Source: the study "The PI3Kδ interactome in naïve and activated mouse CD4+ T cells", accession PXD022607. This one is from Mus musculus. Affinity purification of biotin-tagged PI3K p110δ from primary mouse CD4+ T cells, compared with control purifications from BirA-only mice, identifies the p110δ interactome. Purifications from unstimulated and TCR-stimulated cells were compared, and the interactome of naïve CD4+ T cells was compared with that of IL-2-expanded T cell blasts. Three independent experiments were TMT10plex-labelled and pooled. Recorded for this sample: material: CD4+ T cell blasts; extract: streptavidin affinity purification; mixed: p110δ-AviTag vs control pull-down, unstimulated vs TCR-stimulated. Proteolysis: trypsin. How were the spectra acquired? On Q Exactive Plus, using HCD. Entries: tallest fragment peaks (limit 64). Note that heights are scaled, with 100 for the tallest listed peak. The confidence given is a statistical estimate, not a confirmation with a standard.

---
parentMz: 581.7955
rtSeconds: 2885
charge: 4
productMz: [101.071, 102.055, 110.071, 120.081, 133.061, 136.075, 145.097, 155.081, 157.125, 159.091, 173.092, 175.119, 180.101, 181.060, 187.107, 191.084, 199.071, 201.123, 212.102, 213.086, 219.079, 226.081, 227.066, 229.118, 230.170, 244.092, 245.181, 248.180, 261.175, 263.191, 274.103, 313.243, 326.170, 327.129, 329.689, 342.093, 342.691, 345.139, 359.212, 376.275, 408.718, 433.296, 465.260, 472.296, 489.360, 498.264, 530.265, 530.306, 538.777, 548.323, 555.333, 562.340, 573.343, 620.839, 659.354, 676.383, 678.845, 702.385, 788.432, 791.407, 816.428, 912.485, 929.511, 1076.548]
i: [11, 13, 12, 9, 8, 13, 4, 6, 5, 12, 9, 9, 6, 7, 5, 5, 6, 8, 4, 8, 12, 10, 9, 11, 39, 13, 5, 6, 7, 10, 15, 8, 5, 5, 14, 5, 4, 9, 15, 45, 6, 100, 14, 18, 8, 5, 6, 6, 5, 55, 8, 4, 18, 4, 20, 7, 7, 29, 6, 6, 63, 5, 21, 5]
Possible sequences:
- (+229.16)-EITENLM(+15.99)ATGDLDQDGK(+229.16) (confidence 99%)
PTMs: a TMT 6/10/11-plex tag on the N-terminus, oxidation on M7 and a TMT 6/10/11-plex tag on K17 | Precursor error: -3.9 ppm | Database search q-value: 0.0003 | Protein: Plastin-2 (Lcp1, Q61233) | Organism: Mus musculus | Precursor neutral mass: 2323.153 Da | Order taken from the database: A8-T9, G10-L12
Matched peaks: 101.071 immonium Q | 102.055 immonium E | 145.097 int. AT-CO | 155.081 int. AT-H2O | 173.092 int. AT | 191.084 int. M(+15.99)A-CO | 201.123 int. DL-CO | 219.079 int. M(+15.99)A | 226.081 int. EN-H2O | 229.118 int. DL | 230.170 intact tag | 244.092 int. EN | 274.103 int. TGD | 327.129 int. TEN-H2O | 329.689 y4-H2O^2+ | 345.139 int. TEN | 359.212 b1 | 376.275 y1 | 433.296 y2 | 472.296 b2 | 530.265 y8-NH3^2+ | 538.777 y8^2+ | 548.323 y3 | 555.333 b3-H2O | 573.343 b3 | 659.354 y4-NH3 | 676.383 y4 | 702.385 b4 | 788.432 a5 | 791.407 y5 | 816.428 b5 | 912.485 b6-NH3 | 929.511 b6 | 1076.548 b7